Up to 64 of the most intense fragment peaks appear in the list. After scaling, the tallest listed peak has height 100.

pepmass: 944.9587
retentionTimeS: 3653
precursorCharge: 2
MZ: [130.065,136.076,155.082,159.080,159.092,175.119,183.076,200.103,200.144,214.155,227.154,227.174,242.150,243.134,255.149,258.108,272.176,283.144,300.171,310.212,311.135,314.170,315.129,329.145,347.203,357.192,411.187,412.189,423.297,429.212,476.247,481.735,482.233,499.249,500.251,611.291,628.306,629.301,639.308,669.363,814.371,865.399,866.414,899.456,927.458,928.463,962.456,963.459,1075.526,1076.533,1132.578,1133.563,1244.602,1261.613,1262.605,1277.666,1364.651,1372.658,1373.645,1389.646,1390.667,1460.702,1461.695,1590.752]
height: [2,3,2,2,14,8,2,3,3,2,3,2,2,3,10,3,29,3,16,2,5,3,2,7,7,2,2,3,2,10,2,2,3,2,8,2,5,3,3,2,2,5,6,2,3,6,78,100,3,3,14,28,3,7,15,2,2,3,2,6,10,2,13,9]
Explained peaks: 136.076: Y immonium, 159.092: W immonium, 175.119: y1, 200.103: internal AQ, 243.134: internal LE, 258.108: internal QE, 272.176: a2, 300.171: b2, 311.135: internal EAQ-H2O, 314.170: internal LEA, 315.129: internal QEG, 329.145: internal EAQ, 347.203: y3, 429.212: b3, 476.247: y4, 481.735: y8++, 482.233: b4-H2O, 500.251: b4, 611.291: b5-NH3, 628.306: b5, 639.308: y5, 814.371: b7, 865.399: y7, 899.456: a8, 927.458: b8, 962.456: y8, 1075.526: y9, 1076.533: y9 isotope, 1261.613: y11, 1389.646: y12, 1460.702: y13
Putative peptide: WLEAQEGLPPEYEATR
P(correct): 99%
Chemical formula: C85H125N21O28 | Matched intensity: 49% | Bonds covered: 11 of 15 | Organism: Myxococcus xanthus | Residues the ladder does not order: W1-L2, E6-G7, P10-E11, A14-T15

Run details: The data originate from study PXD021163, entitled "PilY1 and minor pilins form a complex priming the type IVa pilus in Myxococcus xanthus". The origin of the sample is Myxococcus xanthus DK 1622. The sample: strain: DK1622 derivative. The digesting enzyme was trypsin. Which instrument? Q Exactive.